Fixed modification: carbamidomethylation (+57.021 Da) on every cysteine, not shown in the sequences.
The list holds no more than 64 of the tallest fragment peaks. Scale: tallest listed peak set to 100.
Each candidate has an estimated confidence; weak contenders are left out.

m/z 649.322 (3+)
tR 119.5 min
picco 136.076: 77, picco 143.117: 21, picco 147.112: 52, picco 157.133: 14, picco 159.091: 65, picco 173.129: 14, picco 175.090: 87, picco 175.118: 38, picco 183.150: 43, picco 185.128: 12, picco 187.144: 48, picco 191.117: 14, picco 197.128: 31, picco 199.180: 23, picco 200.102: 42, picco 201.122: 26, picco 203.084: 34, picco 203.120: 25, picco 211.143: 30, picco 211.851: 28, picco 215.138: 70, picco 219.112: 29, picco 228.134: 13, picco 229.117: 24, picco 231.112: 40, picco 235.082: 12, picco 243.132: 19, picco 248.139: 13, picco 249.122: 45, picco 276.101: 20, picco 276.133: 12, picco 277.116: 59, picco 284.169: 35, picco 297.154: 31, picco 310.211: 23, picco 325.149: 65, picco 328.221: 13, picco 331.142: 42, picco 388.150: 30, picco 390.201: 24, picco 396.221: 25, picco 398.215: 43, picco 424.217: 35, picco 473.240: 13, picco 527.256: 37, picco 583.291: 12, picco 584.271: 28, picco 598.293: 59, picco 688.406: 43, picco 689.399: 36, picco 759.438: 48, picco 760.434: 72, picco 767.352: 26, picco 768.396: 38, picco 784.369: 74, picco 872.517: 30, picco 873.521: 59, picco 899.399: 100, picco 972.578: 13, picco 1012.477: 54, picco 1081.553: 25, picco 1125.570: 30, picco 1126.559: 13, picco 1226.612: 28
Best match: MAQFELTLLDWAENHK (near certain, 99%)
Modifications: none
Formula: C88H132N22O26S
Monoisotopic mass: 1944.9404 Da
Share of listed intensity explained: 35%
Cleavages seen: 12 of 15
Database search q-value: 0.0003
Observed mass: 1944.944 Da
Identified fragments: 147.112 [y(1)] | 159.091 [W immonium] | 175.090 [a(2)] | 203.084 [b(2)] | 284.169 [y(2)] | 310.211 [int. LTL-H2O] | 328.221 [int. LTL] | 331.142 [b(3)] | 390.201 [int. FEL] | 398.215 [y(3)] | 527.256 [y(4)] | 598.293 [y(5)] | 784.369 [y(6)] | 899.399 [y(7)] | 1012.477 [y(8)] | 1125.570 [y(9)] | 1226.612 [y(10)]

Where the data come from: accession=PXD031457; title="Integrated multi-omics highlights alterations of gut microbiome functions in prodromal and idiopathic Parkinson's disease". Conditions of this sample: organism: human gut metagenome; material: feces. Cleaved with trypsin. What were the spectra measured on? Q Exactive HF.